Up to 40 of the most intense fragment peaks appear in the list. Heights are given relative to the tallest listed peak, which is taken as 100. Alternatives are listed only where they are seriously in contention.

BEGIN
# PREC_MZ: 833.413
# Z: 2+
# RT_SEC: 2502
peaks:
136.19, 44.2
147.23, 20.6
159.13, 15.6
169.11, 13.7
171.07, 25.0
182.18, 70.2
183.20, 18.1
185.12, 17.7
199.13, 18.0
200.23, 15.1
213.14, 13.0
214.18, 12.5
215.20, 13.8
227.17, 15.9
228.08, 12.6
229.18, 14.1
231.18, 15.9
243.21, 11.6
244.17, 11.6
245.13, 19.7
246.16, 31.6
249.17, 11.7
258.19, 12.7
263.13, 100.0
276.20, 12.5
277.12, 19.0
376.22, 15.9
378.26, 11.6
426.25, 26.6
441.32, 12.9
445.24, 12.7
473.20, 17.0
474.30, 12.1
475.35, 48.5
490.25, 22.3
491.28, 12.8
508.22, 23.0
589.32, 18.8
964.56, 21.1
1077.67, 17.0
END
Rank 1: DM[+15.9949]LNVISGMSQDIVK 0.99
Calculated mass: 1664.8113 Da
Bond coverage: 8 of 14
From protein: Apolipophorins (LOC408961, A0A7M7SQ18)
Protein's organism: Apis mellifera
Neutral mass: 1664.811 Da
Residues the ladder does not order: D1-M2, S7-Q11, D12-I13
Fragment assignments: 147.23 (y1), 229.18 (y2-NH3), 245.13 (b2-H2O), 246.16 (y2), 263.13 (b2), 376.22 (b3), 473.20 (b4-NH3), 474.30 (y4), 490.25 (b4), 589.32 (b5), 964.56 (y9), 1077.67 (y10)

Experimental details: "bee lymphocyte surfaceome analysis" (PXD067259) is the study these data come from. Organism(s): Apis mellifera. Sample details: material: hemocytes; extract: cell-surface tryptic shaving peptides. Protein cleavage by trypsin. Spectra were acquired by HCD fragmentation; the instrument was Orbitrap Exploris 240. Fragment tolerance: 0.5 m/z.